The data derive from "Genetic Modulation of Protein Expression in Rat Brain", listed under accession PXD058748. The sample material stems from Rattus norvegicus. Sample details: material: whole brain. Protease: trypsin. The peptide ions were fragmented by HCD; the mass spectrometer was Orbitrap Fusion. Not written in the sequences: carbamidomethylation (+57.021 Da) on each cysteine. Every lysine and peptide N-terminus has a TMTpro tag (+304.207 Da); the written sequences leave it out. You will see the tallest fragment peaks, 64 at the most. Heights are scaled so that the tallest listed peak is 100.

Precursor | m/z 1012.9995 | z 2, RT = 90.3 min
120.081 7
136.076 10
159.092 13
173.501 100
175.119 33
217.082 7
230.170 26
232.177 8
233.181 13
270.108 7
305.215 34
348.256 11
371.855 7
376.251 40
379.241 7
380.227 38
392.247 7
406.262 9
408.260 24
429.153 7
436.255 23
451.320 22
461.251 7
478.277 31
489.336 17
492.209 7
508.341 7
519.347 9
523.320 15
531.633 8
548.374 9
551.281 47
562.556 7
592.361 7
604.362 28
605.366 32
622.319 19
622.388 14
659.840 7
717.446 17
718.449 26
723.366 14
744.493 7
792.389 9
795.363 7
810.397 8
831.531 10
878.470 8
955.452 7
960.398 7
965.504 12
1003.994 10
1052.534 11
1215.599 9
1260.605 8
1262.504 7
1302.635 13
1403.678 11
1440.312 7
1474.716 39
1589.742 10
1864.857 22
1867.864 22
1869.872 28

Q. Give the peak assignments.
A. 175.119 [y1 +R], 478.277 [y4 +FGV], 878.470 [y8], 965.504 [y9 +S], 1052.534 [y10 +S], 1215.599 [y11 +Y], 1302.635 [y12 +S], 1403.678 [y13 +T], 1474.716 [y14 +A], 1589.742 [y15 +D], 436.255 [b1 +M], 551.281 [b2 +D], 622.319 [b3 +A], 723.366 [b4 +T], 810.397 [b5 +S], 1260.605 [b9], 461.251 [y4-NH3], 792.389 [b5-H2O], 955.452 [b6-H2O], 408.260 [a1], 1003.994 [precursor-H2O++], 120.081 [Imm-F], 136.076 [Imm-Y], 305.215 [tag ion]

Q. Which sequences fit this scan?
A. MDATSYSSIASEFGVR
Match probability: 99%

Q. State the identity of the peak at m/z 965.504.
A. For m/z 965.504, the assignment is y9: the last 9 residues (SIASEFGVR), charge 1+.